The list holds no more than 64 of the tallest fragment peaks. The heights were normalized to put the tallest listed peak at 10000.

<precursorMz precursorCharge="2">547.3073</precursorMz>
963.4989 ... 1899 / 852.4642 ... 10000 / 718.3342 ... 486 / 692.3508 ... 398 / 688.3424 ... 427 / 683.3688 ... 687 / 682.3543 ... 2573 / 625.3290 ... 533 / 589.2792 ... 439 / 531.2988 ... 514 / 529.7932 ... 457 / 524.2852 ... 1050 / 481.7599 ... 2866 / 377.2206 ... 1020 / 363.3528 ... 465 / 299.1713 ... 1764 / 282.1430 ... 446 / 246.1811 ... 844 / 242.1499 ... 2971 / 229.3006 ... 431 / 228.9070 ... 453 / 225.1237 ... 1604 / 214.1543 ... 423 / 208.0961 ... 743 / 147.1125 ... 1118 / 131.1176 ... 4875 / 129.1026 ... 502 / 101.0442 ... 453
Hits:
1) LQGLGTFMVK (prob. 99%)
Error: -0.1 ppm
Intensity explained: 72%
Bonds covered: 7 of 9
From protein: Transcriptional regulator (CPZ25_004535, A0A2A5TGD6)
Organism: Eubacterium maltosivorans
Ion assignments: y1 (147.1125); y2 (246.1811); y3 (377.2206); y4 (524.2852); y6 (682.3543); y8 (852.4642); b2 (242.1499); b3 (299.1713); y1-H2O (129.1026); y9-NH3 (963.4989); y9-H2O(2+) (481.7599); b2-NH3 (225.1237); b3-NH3 (282.1430); a2 (214.1543)

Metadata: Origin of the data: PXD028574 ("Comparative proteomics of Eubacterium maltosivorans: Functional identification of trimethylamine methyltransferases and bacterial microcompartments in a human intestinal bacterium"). Sample from Eubacterium maltosivorans. Sample details: material: cells; medium: basal medium with 2.5 g/L peptone and 2.5 g/L yeast extract; time: late exponential phase. The digesting enzyme was trypsin. These are HCD spectra acquired on Orbitrap Exploris 480.